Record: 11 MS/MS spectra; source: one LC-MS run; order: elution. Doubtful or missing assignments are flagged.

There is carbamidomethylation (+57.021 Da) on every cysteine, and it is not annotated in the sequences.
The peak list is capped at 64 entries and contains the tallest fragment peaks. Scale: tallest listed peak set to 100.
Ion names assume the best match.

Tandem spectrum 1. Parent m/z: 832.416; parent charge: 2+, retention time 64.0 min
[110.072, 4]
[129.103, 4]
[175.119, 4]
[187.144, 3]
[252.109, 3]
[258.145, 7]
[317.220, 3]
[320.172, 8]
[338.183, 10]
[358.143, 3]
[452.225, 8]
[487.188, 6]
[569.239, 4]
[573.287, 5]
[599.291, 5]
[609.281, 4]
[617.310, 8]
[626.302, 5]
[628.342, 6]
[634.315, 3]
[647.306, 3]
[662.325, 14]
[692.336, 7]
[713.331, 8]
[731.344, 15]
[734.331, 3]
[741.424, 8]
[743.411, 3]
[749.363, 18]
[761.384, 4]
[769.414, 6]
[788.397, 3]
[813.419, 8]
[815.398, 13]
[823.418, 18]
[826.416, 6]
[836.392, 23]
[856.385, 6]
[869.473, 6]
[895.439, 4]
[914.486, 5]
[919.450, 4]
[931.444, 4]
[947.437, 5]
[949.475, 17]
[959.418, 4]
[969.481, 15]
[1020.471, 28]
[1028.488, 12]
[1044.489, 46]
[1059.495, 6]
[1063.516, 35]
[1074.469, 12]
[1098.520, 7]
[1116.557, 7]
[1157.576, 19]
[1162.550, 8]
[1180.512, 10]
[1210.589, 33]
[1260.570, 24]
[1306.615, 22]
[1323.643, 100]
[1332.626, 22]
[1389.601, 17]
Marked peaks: {"H immonium": 110.072, "y1-H2O": 129.103, "y2-NH3": 258.145, "b3-H2O": 320.172, "b3": 338.183, "b4": 452.225, "b5": 599.291, "y5-H2O": 617.310, "y6": 692.336, "b6": 713.331, "y13²⁺": 731.344, "y7": 749.363, "b7": 826.416, "y8": 836.392, "b8-H2O": 895.439, "y9": 949.475, "y10": 1063.516, "y11": 1210.589, "y12-H2O": 1306.615}
Likeliest peptide: SIHNFNLSGGCSLQK via the M+2 peak
Est. probability: 99%
Theoretical neutral mass: 1660.7991 Da
Neutral mass: 1662.817 Da (M+2 peak)

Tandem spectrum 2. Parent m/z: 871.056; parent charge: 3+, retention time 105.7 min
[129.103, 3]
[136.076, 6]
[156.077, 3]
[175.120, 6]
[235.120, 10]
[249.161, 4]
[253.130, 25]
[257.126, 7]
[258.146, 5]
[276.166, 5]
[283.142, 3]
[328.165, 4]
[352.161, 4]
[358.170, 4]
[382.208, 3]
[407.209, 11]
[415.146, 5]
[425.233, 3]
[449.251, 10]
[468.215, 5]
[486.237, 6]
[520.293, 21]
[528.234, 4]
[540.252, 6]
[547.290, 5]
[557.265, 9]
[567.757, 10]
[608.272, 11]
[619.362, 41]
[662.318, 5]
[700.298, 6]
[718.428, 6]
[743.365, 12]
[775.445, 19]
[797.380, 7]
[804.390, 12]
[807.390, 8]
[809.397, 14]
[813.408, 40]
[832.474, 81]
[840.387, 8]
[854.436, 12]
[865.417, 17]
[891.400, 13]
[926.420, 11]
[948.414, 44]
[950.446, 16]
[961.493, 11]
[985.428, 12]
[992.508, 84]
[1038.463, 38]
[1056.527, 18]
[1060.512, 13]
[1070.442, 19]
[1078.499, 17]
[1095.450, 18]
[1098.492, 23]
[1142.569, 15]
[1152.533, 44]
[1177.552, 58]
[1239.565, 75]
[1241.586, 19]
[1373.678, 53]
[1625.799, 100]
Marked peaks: {"Y immonium": 136.076, "y1": 175.120, "a2": 249.161, "y2": 276.166, "y3": 407.209, "y4": 520.293, "internal PPPPSA": 547.290, "y5": 619.362, "y6": 718.428, "y7": 775.445, "y8": 832.474, "y9": 992.508, "y20²⁺": 1070.442, "y10": 1152.533, "y11": 1239.565}
Likeliest peptide: YLPPPPSADNDGM[Oxidation]SCCGGVVLMTR via the M+1 peak
Est. probability: 95%
Theoretical neutral mass: 2609.1383 Da
Neutral mass: 2610.146 Da (M+1 peak)

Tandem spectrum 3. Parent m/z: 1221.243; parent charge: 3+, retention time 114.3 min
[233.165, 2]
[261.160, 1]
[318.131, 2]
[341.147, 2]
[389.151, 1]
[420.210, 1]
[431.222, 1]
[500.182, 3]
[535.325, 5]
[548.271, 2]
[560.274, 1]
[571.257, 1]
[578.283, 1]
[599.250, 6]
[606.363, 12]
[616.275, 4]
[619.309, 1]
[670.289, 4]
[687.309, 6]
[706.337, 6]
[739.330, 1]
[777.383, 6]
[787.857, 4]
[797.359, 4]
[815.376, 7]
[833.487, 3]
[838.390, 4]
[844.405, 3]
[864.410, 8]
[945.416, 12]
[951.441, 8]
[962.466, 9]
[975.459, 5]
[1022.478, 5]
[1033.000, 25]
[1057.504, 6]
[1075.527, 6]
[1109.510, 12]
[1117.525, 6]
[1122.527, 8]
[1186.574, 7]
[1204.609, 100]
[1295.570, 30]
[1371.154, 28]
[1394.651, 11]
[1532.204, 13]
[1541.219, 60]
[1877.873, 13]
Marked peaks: {"a2": 233.165, "b2": 261.160, "internal SET": 318.131, "internal PGAD": 341.147, "y4": 420.210, "y5": 548.271, "b5-H2O": 560.274, "b5": 578.283, "y6": 619.309, "y7": 706.337, "y8": 777.383, "y18-H2O²⁺": 838.390, "y9": 864.410, "y10": 951.441, "y11": 1022.478, "y12": 1109.510, "y24²⁺": 1122.527, "y14": 1295.570, "y29²⁺": 1371.154, "y15": 1394.651, "y33-H2O²⁺": 1532.204, "y33²⁺": 1541.219, "y20": 1877.873}
Likeliest peptide: LFSETPGADPTEAVHAASPSGELVGESASSASAQGSEK via the M+3 peak
Est. probability: 90%
Theoretical neutral mass: 3657.6918 Da
Neutral mass: 3660.707 Da (M+3 peak)

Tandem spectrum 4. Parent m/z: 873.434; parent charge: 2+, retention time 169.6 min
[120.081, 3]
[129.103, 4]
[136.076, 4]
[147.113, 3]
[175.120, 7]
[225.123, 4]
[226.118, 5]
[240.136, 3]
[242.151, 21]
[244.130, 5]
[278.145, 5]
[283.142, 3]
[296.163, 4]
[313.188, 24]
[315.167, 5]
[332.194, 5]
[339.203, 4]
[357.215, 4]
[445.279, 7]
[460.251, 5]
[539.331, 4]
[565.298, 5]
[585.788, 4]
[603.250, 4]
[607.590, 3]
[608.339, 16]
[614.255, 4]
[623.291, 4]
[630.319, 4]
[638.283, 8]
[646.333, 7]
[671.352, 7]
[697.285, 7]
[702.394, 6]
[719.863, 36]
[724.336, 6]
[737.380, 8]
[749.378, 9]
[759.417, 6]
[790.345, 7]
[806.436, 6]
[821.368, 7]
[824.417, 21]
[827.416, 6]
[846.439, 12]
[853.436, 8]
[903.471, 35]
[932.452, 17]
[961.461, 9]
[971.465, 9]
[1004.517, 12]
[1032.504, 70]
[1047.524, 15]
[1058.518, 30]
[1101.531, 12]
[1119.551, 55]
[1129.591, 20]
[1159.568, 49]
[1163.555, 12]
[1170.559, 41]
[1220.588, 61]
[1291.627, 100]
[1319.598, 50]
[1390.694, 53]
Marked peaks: {"F immonium": 120.081, "y1-H2O": 129.103, "Y immonium": 136.076, "y1": 147.113, "b2-NH3": 225.123, "b2": 242.151, "b3-NH3": 296.163, "b3": 313.188, "y3-NH3": 315.167, "y3": 332.194, "y4": 445.279, "y5": 608.339, "y6": 737.380, "y7": 824.417, "y9": 1058.518, "y10": 1159.568, "y11": 1319.598}
Likeliest peptide: LQALCTSFSEYIQGK via the M+1 peak
Est. probability: 99%
Theoretical neutral mass: 1743.8502 Da
Neutral mass: 1744.853 Da (M+1 peak)

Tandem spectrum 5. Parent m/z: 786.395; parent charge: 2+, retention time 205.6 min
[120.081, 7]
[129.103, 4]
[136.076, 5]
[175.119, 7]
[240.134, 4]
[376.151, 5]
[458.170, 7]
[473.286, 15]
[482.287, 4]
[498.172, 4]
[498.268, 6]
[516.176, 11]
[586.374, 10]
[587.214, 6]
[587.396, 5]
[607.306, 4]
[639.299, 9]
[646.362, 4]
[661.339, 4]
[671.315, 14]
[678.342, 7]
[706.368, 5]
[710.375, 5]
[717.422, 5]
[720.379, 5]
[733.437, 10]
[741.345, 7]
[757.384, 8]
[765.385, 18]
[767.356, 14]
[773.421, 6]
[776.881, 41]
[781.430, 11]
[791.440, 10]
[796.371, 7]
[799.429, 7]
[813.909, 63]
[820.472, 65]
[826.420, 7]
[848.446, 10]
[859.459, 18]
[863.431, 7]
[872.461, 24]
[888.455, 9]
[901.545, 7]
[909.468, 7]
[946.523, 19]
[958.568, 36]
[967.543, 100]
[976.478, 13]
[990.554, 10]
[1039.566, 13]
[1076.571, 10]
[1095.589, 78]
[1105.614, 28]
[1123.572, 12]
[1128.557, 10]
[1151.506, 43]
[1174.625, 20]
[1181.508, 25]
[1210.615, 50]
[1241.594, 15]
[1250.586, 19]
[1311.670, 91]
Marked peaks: {"F immonium": 120.081, "y1": 175.119, "b4-H2O": 458.170, "y4": 473.286, "b5-NH3": 516.176, "y5": 586.374, "b6-NH3": 587.214, "y6": 733.437, "precursor-H2O²⁺": 776.881, "y7": 820.472, "y8": 967.543, "y10": 1095.589, "y11": 1210.615, "y12": 1311.670}
Likeliest peptide: QMTDGAFSFIGQIR via the M+1 peak
Est. probability: 99%
Theoretical neutral mass: 1569.7610 Da
Neutral mass: 1570.775 Da (M+1 peak)

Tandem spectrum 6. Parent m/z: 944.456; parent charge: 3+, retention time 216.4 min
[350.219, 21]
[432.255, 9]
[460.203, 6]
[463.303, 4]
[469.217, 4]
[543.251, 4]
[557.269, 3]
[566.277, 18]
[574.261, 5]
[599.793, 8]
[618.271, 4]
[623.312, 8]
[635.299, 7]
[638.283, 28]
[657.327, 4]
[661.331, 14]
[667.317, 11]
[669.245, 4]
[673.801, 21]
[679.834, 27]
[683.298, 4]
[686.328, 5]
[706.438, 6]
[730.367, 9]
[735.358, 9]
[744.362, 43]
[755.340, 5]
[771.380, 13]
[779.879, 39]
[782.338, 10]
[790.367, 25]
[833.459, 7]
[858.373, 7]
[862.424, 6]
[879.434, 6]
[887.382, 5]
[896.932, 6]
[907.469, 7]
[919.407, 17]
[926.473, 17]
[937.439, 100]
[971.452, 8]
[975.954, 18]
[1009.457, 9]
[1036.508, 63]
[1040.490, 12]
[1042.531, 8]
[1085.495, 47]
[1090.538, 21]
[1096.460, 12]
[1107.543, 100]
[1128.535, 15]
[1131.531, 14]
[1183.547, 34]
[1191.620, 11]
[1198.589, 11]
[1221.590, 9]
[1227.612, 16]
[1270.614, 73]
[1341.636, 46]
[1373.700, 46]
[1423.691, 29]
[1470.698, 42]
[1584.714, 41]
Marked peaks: {"b3": 350.219, "y3": 432.255, "b4": 463.303, "y7²⁺": 469.217, "b10-H2O²⁺": 557.269, "b10²⁺": 566.277, "y5": 661.331, "b12²⁺": 679.834, "b13-H2O²⁺": 735.358, "b13²⁺": 744.362, "b14-NH3²⁺": 771.380, "b14²⁺": 779.879, "y6": 790.367, "b16²⁺": 896.932, "y7": 937.439, "y8": 1036.508, "y9": 1107.543, "b10": 1131.531, "y20²⁺": 1183.547, "y10": 1270.614, "y11": 1341.636, "y12": 1470.698, "y13": 1584.714}
Likeliest peptide: LVHLSEAEHDLNEAYAVFENDKER via the M+3 peak
Est. probability: 99%
Theoretical neutral mass: 2827.3413 Da
Neutral mass: 2830.346 Da (M+3 peak)

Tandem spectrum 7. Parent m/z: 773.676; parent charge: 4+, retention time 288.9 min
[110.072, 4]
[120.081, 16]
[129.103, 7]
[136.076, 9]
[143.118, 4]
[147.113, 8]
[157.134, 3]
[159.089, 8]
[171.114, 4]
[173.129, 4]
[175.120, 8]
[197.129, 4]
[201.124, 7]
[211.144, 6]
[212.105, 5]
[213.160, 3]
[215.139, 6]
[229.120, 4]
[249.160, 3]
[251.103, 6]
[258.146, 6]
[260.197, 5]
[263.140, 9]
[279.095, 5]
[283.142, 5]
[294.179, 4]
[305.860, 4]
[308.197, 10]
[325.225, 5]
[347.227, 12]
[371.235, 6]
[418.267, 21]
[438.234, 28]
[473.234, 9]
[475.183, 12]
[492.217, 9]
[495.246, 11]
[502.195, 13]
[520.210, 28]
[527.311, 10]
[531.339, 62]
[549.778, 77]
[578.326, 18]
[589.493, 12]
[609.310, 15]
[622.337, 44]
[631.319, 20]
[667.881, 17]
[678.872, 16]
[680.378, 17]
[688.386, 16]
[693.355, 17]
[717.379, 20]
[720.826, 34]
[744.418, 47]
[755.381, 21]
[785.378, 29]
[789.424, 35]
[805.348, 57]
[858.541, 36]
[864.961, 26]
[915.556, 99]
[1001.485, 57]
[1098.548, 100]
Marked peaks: {"H immonium": 110.072, "y1-H2O": 129.103, "y1": 147.113, "y2-H2O": 258.146, "internal LPP": 308.197, "y10²⁺": 549.778, "b6-NH3": 609.310, "b12-H2O²⁺": 622.337, "b13-H2O²⁺": 678.872, "b14²⁺": 744.418, "y7": 789.424, "y9": 1001.485, "y10": 1098.548}
Likeliest peptide: KPPMTAGHLQLSLLPPLPTPPDPATLMEK via the M+1 peak
Est. probability: 25%
Alternatives: something else, 75%
Neutral mass: 3090.675 Da (M+1 peak)

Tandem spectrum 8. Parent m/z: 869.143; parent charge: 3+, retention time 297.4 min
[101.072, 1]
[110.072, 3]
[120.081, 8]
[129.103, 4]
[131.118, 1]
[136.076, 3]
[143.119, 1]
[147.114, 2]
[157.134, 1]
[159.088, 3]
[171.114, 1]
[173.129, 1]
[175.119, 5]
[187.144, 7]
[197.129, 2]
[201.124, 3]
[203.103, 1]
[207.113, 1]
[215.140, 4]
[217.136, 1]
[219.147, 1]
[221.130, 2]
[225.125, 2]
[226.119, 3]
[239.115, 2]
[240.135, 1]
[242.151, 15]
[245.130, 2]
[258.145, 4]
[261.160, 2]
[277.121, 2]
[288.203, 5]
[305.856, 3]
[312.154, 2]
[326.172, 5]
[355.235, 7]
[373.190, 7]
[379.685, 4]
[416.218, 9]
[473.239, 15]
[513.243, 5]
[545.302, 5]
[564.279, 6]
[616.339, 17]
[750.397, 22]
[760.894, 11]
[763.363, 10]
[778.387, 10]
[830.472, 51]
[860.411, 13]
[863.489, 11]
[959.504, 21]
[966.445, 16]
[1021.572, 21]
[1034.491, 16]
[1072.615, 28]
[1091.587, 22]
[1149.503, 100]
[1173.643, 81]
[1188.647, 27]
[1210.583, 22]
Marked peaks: {"Q immonium": 101.072, "F immonium": 120.081, "y1": 175.119, "b2-NH3": 225.125, "b2": 242.151, "y2": 288.203, "b3": 355.235, "y4": 545.302, "y5": 616.339, "y7": 830.472, "y8": 959.504, "y9": 1072.615, "y10": 1173.643}
Likeliest peptide: IQLVTTTN[Deamidated]GKEFVTLETLAQEIR
Est. probability: 85%
Alternatives: something else, 15%
Theoretical neutral mass: 2604.4010 Da
Neutral mass: 2604.407 Da

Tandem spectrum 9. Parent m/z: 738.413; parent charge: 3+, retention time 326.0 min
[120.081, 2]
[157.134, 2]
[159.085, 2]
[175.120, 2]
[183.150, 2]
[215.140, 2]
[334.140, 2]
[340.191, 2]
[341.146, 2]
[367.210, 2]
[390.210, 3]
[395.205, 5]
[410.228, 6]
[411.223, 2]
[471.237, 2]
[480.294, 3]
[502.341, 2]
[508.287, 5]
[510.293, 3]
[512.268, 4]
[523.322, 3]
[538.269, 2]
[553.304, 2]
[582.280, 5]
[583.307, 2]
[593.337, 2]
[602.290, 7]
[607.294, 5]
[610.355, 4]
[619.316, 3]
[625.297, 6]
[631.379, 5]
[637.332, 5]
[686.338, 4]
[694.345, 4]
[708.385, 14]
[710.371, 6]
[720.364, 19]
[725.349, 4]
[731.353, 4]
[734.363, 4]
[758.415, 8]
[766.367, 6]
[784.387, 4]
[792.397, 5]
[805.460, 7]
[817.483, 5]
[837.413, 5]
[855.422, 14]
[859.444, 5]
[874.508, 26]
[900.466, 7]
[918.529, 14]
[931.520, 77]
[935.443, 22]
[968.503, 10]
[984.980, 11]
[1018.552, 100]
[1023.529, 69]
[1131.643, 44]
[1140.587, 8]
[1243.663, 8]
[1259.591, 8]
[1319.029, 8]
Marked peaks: {"y1": 175.120, "internal TL": 215.140, "b4-H2O": 341.146, "y4": 502.341, "y5": 631.379, "b9-H2O": 766.367, "b9": 784.387, "y7": 817.483, "b10-H2O": 837.413, "b10": 855.422, "y8": 874.508, "y19-H2O²⁺": 918.529, "y9": 931.520, "b11": 968.503, "y10": 1018.552, "y11": 1131.643}
Likeliest peptide: EASASPALGALLLSGGSVETLLR via the M+1 peak
Est. probability: 99%
Theoretical neutral mass: 2211.2111 Da
Neutral mass: 2212.217 Da (M+1 peak)

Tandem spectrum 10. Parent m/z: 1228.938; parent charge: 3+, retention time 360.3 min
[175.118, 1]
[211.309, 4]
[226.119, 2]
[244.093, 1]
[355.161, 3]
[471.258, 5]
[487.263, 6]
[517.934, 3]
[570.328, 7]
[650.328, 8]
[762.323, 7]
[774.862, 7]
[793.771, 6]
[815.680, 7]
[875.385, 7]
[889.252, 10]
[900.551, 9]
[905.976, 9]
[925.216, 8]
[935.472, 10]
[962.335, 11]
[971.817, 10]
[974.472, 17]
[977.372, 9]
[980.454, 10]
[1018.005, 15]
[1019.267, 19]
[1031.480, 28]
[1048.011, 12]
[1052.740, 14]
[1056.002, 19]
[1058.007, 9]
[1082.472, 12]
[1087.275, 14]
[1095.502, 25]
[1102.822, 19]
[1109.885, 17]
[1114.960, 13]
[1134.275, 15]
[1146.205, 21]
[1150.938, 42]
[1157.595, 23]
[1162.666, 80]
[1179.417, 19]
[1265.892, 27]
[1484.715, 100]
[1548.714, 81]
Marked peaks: {"y1": 175.118, "b4": 471.258, "y5-CH4SO": 487.263, "b5": 570.328, "y6": 650.328, "y14²⁺": 774.862, "y9": 980.454, "y10": 1095.502, "y14-CH4SO": 1484.715, "y14": 1548.714}
Likeliest peptide: VKDQVPFELCDIILEFSTPQEVDACVVTM[Oxidation]AGR via the M+2 peak
Est. probability: 60%
Alternatives: something else, 40%
Neutral mass: 3683.792 Da (M+2 peak)

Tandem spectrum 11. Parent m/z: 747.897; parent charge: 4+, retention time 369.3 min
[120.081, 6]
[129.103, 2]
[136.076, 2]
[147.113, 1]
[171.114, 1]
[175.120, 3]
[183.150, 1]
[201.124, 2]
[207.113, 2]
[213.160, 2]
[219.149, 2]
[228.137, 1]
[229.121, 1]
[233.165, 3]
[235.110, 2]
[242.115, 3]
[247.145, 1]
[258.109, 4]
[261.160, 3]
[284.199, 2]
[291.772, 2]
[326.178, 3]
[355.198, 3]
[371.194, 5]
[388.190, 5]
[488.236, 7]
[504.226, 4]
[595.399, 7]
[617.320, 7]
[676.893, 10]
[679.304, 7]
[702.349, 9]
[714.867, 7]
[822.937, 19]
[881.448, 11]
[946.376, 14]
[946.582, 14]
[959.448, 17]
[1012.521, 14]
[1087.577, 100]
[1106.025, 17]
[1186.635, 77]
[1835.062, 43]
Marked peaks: {"F immonium": 120.081, "y1-H2O": 129.103, "y1": 147.113, "internal VA": 171.114, "b2": 213.160, "internal FV-CO": 219.149, "internal LF-CO": 233.165, "internal FV": 247.145, "internal GEA": 258.109, "internal LF": 261.160, "b3": 284.199, "internal GEAL": 371.194, "y13-H2O²⁺": 676.893, "b9": 959.448, "y10": 1087.577, "y11": 1186.635}
Likeliest peptide: LVAMNSPDMILFVGEALVGNDAVDQLKK via the M+1 peak
Est. probability: 55%
Alternatives: something else, 45%
Neutral mass: 2987.559 Da (M+1 peak)

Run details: Organisms in this study: Homo sapiens and Toxoplasma gondii RH. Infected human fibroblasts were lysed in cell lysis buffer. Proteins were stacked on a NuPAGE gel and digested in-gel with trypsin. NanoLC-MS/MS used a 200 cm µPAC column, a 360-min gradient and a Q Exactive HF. Sample details: strain: RH AP2XII-1 mAID / AP2XI-2 mAID; material: infected human foreskin fibroblast cells; genotype: AP2XII-1 and AP2XI-2 conditional double knockdown (auxin-inducible degron); treatment: indole-3-acetic acid (AP2 depletion); time: 48 h; medium: DMEM with 10% fetal bovine serum. The protease here was trypsin. Source instrument: Q Exactive HF.